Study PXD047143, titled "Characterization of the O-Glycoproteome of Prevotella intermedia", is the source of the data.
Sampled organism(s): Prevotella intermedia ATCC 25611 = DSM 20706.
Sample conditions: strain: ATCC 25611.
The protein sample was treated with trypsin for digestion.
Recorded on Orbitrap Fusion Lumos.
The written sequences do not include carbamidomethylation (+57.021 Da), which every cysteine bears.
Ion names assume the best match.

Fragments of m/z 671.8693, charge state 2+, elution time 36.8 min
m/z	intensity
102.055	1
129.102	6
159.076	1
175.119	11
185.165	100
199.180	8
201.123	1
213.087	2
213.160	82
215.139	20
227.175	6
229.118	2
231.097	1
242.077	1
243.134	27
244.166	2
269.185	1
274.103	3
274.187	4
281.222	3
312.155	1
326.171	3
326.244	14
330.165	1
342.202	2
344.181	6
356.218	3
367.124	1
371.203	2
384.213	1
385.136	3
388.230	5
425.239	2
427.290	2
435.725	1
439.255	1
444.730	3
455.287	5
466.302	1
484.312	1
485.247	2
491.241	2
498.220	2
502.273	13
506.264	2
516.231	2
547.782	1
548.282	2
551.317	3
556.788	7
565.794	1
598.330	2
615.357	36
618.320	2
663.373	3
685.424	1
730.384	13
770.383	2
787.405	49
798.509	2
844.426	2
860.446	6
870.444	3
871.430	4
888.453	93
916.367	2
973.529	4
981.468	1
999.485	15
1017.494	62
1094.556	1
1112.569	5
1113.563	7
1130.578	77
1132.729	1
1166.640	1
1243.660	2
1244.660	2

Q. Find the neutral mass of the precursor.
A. 1341.724 Da; that is (m/z − 1.00728) times 2.

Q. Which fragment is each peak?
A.
y1 +R: 175.119
y2 +V: 274.187
y3 +N: 388.230
y4 +N: 502.273
y5 +L: 615.357
y6 +D: 730.384
y7 +G: 787.405
y8 +T: 888.453
y8^2+: 444.730
y9 +E: 1017.494
y10 +L: 1130.578
y10^2+: 565.794
y11 +I: 1243.660
b2 +VI: 213.160
b3 +L: 326.244
b4 +E: 455.287
y3-NH3: 371.203
y4-NH3: 485.247
y5-NH3: 598.330
y7-NH3: 770.383
y8-H2O: 870.444
y8-NH3: 871.430
y8-H2O^2+: 435.725
y9-H2O: 999.485
y10-H2O: 1112.569
y10-NH3: 1113.563
y10-H2O^2+: 556.788
a2: 185.165
a4: 427.290
internal TG: 159.076
internal IL-CO: 199.180
internal DL-CO: 201.123
internal ET-H2O: 213.087
internal IL: 227.175
internal DL: 229.118
internal ET: 231.097
internal TGD: 274.103
internal LET-H2O: 326.171
internal LET: 344.181
internal ILE: 356.218
immonium E: 102.055
y11 isotope: 1244.660

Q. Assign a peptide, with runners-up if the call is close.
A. VILETGDLNNVR, secure, 99%
Apparently also in the isolation window: EIKIEISELNR/2 at m/z 672.38, with b2 243.134, b4 484.312, y5 618.320, y7 860.446, y8 973.529